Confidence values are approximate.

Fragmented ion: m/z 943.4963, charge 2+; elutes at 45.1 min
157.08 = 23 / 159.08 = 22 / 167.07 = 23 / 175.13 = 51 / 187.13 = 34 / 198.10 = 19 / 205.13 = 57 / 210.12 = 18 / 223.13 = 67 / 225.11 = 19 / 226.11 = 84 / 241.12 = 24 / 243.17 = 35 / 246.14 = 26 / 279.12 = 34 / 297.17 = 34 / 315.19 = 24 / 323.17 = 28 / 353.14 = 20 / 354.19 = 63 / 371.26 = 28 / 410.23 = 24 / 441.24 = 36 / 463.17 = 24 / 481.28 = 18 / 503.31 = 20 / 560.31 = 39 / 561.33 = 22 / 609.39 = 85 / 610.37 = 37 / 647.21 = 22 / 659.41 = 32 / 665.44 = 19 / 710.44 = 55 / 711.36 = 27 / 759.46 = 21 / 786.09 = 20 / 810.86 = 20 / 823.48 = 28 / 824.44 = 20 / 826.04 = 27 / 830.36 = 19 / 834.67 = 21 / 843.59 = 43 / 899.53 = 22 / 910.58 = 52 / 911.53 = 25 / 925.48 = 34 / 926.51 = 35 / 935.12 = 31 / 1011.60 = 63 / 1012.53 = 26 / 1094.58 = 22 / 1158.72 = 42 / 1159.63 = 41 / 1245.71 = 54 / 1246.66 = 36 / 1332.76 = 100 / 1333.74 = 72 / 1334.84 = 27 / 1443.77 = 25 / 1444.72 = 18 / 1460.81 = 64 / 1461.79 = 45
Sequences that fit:
- LSPQQSSFTSLTPSHLR: 0.99
Modified residues: none
Molecular formula: C82H132N24O27
Calculated monoisotopic mass: 1884.9694 Da
Explained intensity: 41%
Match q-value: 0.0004
From protein: Uncharacterized protein (Tb07.27E10.570, Q57ZG1)
Protein's organism: Trypanosoma brucei
Stretches of unproven order: L1-S2, P3-Q4, P13-L16
Annotation: y1-H2O (157.08), y1 (175.13), y5 (609.39), y5 isotope (610.37), y6 (710.44), y14-H2O++ (786.09), y7 (823.48), y15-H2O++ (834.67), y15++ (843.59), y8 (910.58), y8 isotope (911.53), y9 (1011.60), y9 isotope (1012.53), y10 (1158.72), y11 (1245.71), y11 isotope (1246.66), y12 (1332.76), y12 isotope (1333.74), b14-H2O or y13-NH3 (1443.77), y13 (1460.81)

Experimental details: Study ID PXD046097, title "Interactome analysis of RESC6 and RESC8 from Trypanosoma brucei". In terms of species, the sample is from Trypanosoma brucei. The sample: strain: procyclic form 29-13; material: mitochondrial extract; extract: streptavidin pulldown of biotinylated proteins; genotype: RESC8-TurboID, RESC14 RNAi. Proteolysis: trypsin. For these measurements the instrument was Orbitrap Fusion Lumos and fragmentation was done by HCD. Expect fragment mass errors of up to 0.5 m/z.